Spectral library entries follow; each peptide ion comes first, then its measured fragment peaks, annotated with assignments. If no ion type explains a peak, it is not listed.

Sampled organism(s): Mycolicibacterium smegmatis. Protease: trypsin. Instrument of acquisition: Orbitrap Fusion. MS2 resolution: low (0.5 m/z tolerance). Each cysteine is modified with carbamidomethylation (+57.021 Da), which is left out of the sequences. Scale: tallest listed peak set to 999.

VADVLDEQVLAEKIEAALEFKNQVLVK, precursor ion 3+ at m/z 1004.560
x:129.18 relInt:406 annotation:y1-H2O
x:143.15 relInt:234 annotation:a2
x:147.19 relInt:156 annotation:y1
x:171.22 relInt:307 annotation:b2
x:228.29 relInt:149 annotation:y2-H2O
x:258.17 relInt:155 annotation:a3
x:286.14 relInt:999 annotation:b3
x:357.29 relInt:665 annotation:a4
x:385.34 relInt:278 annotation:b4
x:458.29 relInt:166 annotation:y4
x:700.48 relInt:175 annotation:y6
x:771.78 relInt:151 annotation:b21^3+
x:870.49 relInt:195 annotation:b8
x:1071.90 relInt:153 annotation:y19^2+
x:1104.74 relInt:271 annotation:y9
x:1136.00 relInt:136 annotation:y20^2+
x:1257.93 relInt:625 annotation:y22^2+
x:1314.66 relInt:314 annotation:y23^2+
x:1359.81 relInt:152 annotation:y12
Confidence: near certain

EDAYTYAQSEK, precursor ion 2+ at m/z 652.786
x:136.07 relInt:999 annotation:imm(Y)
x:147.09 relInt:220 annotation:y1
x:217.07 relInt:161 annotation:a2
x:227.08 relInt:142 annotation:b2-H2O
x:245.04 relInt:338 annotation:b2
x:276.12 relInt:116 annotation:y2
x:288.20 relInt:171 annotation:a3
x:298.10 relInt:87 annotation:b3-H2O
x:316.11 relInt:246 annotation:b3
x:363.31 relInt:365 annotation:y3 or y6^2+
x:474.19 relInt:141 annotation:y4-NH3
x:491.33 relInt:156 annotation:y4
x:562.29 relInt:325 annotation:y5
x:563.34 relInt:129 annotation:y5 iso1
x:725.44 relInt:357 annotation:y6
x:726.53 relInt:157 annotation:y6 iso1
x:826.34 relInt:437 annotation:y7
x:827.43 relInt:241 annotation:y7 iso1
Confidence: near certain

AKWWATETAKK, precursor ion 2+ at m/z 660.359
x:129.10 relInt:999 annotation:y1-H2O
x:147.08 relInt:108 annotation:y1
x:159.06 relInt:114 annotation:imm(W)
x:183.16 relInt:54 annotation:b2-NH3
x:200.20 relInt:357 annotation:b2
x:257.15 relInt:30 annotation:y2-H2O
x:275.24 relInt:73 annotation:y2
x:386.30 relInt:225 annotation:b3
x:447.31 relInt:107 annotation:y4
x:561.00 relInt:57 annotation:y9^2+
x:572.25 relInt:69 annotation:b4
x:643.46 relInt:85 annotation:b5
x:651.21 relInt:116 annotation:prec-H2O^2+
x:677.47 relInt:77 annotation:y6
x:748.47 relInt:273 annotation:y7
x:749.37 relInt:26 annotation:y7 iso1
x:873.50 relInt:25 annotation:b7
x:916.62 relInt:37 annotation:y8-H2O
x:934.55 relInt:284 annotation:y8
x:935.55 relInt:141 annotation:y8 iso1
x:974.41 relInt:22 annotation:b8
x:1103.55 relInt:33 annotation:y9-NH3
x:1120.61 relInt:429 annotation:y9
x:1121.66 relInt:123 annotation:y9 iso1
Confidence: near certain

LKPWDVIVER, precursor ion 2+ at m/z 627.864
x:157.11 relInt:53 annotation:y1-H2O
x:159.07 relInt:237 annotation:imm(W)
x:175.13 relInt:414 annotation:y1
x:225.15 relInt:79 annotation:b2-NH3
x:242.15 relInt:145 annotation:b2
x:403.25 relInt:102 annotation:y3
x:498.27 relInt:138 annotation:y4-H2O or y8-H2O^2+
x:507.38 relInt:497 annotation:y8^2+ or b4-H2O
x:516.42 relInt:184 annotation:y4
x:571.36 relInt:155 annotation:y9^2+
x:612.33 relInt:75 annotation:a5
x:615.38 relInt:308 annotation:y5
x:616.43 relInt:64 annotation:y5 iso1
x:730.44 relInt:527 annotation:y6
x:731.43 relInt:133 annotation:y6 iso1
x:916.54 relInt:312 annotation:y7
x:917.55 relInt:102 annotation:y7 iso1
x:1013.55 relInt:999 annotation:y8
x:1014.54 relInt:352 annotation:y8 iso1
Confidence: near certain